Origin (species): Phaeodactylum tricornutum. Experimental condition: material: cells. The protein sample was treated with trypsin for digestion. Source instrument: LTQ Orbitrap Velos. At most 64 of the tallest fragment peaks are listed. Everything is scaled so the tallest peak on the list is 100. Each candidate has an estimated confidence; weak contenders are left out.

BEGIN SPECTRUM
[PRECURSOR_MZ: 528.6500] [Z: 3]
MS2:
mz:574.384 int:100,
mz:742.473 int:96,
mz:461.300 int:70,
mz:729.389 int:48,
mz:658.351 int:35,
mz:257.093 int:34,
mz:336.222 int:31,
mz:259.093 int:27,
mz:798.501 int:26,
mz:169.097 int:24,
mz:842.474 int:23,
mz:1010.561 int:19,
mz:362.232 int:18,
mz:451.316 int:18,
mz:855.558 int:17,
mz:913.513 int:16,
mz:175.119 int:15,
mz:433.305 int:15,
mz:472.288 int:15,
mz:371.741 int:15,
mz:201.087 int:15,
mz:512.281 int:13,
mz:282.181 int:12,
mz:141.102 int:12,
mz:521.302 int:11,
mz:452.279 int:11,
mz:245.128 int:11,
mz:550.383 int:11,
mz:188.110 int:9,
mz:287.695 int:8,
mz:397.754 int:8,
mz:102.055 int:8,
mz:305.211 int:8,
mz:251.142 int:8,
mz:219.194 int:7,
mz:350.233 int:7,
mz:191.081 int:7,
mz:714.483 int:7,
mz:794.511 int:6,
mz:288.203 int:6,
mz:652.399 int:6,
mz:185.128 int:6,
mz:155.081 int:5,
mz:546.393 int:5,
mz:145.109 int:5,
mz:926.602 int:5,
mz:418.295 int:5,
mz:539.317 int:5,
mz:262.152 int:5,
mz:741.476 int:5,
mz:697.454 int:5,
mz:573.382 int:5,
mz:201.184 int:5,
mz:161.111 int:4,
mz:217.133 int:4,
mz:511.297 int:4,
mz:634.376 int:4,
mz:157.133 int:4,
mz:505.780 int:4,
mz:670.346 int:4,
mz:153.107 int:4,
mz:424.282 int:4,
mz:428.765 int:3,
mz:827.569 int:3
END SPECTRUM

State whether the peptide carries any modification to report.
Yes, the peptide has an iTRAQ 8-plex tag on the N-terminus and deamidation on Q8.

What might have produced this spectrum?
[+304.2054]-GVLPALAQ[+0.9840]GPLSR
Reliability: 0.99

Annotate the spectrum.
int. PA-CO 141.10
int. GP 155.08
int. AL-CO 157.13
int. PA 169.10
y_1 175.12
int. AL 185.13
int. AQ[+0.9840] 201.09
y_2-NH3 245.13
y_2 262.15
int. LPA 282.18
whole tag 305.21
b_1 362.23
a_2 433.31
b_2 461.30
y_4 472.29
y_10 2+ 505.78
y_5-H2O 511.30
y_5-NH3 512.28
a_3 546.39
b_3 574.38
y_6 658.35
a_5 714.48
y_7 729.39
b_5 742.47
a_6 827.57
y_8 842.47
b_6 855.56
y_9 913.51
b_7 926.60
y_10 1010.56

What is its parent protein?
Uncharacterized protein (PTTT1_LOCUS8415, A0A8J9SQ22), residues 30 to 42.

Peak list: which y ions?
y1, y2, y4, y6, y7, y8, y9 and y10.

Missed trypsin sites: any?
No missed cleavages.